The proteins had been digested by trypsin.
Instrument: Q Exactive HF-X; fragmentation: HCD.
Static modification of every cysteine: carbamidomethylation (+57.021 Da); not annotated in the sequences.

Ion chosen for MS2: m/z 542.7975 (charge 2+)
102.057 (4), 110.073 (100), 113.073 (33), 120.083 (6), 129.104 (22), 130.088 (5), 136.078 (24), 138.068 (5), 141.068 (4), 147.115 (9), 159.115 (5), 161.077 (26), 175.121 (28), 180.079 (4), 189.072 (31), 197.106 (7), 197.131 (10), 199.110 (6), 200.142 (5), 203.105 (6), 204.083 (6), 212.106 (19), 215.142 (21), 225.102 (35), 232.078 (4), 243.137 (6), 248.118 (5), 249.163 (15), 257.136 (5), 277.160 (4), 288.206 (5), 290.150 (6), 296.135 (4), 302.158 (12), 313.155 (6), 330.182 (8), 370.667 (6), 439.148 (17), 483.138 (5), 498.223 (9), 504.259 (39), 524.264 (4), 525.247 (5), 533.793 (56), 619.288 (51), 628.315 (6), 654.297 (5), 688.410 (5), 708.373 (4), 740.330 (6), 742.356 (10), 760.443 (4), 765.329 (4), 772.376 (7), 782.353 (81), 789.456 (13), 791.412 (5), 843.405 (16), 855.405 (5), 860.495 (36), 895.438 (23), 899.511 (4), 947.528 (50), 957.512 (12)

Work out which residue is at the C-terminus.
R = arginine.

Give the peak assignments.
175.121 y1 | 688.410 y6 | 789.456 y7 | 860.495 y8 | 947.528 y9 | 225.102 b2 | 197.106 a2 | 533.793 parent-H2O++ | 102.057 imm E | 110.073 imm H

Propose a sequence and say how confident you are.
* HSATSALLER (high, 85%)
* HSATASLLER (very low, 10%)
Different peptides fit this precursor.

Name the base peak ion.
Identity of m/z 110.073: imm H - the immonium ion of histidine.

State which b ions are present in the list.
b2.

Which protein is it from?
UvrABC system protein B (uvrB, A0A2R8A0T5, Carnobacterium divergens), residues 125 to 134.